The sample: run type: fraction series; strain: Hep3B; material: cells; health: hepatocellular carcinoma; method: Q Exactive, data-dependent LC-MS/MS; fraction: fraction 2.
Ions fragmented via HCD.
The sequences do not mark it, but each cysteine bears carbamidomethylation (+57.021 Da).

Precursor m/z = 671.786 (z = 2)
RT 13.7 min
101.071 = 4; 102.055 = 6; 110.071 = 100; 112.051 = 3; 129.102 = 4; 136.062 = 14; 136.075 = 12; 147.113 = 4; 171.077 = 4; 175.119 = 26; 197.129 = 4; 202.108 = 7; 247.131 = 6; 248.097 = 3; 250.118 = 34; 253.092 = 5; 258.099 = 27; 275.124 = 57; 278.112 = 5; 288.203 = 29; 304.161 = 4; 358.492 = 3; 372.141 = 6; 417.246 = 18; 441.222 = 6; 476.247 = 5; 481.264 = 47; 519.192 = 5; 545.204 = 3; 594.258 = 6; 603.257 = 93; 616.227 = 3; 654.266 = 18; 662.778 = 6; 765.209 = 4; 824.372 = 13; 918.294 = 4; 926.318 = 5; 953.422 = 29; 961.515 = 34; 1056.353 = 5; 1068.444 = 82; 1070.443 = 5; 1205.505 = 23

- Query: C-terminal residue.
  R, that is, arginine.

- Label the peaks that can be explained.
    175.119 y(1)
  288.203 y(2)
  417.246 y(3)
  824.372 y(6)
  953.422 y(7)
  1068.444 y(8)
  1205.505 y(9)
  603.257 y(9) 2+
  275.124 b(2)
  519.192 b(4)
  926.318 b(7)
  594.258 y(9)-H2O 2+
  372.141 b(3)-H2O
  247.131 a(2)
  662.778 prec-H2O 2+
  253.092 internal HD
  102.055 immonium E
  110.071 immonium H
  136.075 immonium Y

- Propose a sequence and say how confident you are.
  HHDEYEDEIR (prob. 99%)

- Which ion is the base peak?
  Peak at m/z 110.071, assigned immonium H: the immonium ion of histidine.

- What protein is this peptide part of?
  Carboxypeptidase D (CPD, O75976), residues 1340 to 1349.

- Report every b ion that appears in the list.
  b2, b4 and b7.